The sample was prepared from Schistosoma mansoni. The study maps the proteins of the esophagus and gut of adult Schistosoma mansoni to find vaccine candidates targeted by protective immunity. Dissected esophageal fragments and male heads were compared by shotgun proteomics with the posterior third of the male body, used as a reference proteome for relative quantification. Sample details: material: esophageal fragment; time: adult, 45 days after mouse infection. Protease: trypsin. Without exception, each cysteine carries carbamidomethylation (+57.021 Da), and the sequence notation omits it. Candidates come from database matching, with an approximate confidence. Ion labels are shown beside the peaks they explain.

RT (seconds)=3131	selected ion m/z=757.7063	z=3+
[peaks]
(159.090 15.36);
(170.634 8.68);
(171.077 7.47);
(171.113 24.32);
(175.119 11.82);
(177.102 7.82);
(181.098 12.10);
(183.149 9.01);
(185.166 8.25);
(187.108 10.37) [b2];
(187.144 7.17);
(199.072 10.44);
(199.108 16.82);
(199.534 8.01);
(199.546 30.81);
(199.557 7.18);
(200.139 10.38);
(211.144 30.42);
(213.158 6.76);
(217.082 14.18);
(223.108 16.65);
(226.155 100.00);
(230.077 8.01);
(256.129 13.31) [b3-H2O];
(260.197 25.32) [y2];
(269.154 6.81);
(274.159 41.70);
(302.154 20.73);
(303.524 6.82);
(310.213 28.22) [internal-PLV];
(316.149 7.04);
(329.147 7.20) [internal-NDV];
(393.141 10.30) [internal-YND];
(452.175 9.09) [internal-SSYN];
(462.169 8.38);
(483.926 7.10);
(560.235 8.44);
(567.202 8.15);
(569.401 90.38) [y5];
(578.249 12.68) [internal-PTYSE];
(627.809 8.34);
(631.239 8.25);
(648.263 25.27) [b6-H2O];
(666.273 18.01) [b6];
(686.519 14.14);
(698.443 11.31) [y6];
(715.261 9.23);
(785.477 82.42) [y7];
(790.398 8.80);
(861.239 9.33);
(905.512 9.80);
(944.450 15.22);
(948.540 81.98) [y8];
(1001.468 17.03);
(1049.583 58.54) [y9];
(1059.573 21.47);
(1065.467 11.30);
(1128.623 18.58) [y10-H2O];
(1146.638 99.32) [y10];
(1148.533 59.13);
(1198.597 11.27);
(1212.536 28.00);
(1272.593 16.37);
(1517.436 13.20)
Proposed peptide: VSSYNDVGSSEPTYSEPLVIK
ID confidence: probable
PTMs: none
Calculated monoisotopic mass: 2270.0954 Da
Precursor error: +0.7 ppm
Matched intensity: 45%
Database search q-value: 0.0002
Species: Schistosoma mansoni
Neutral mass: 2270.097 Da
Stretches of unproven order: V1-S2, S3-D6, V7-E11, P17-V19, I20-K21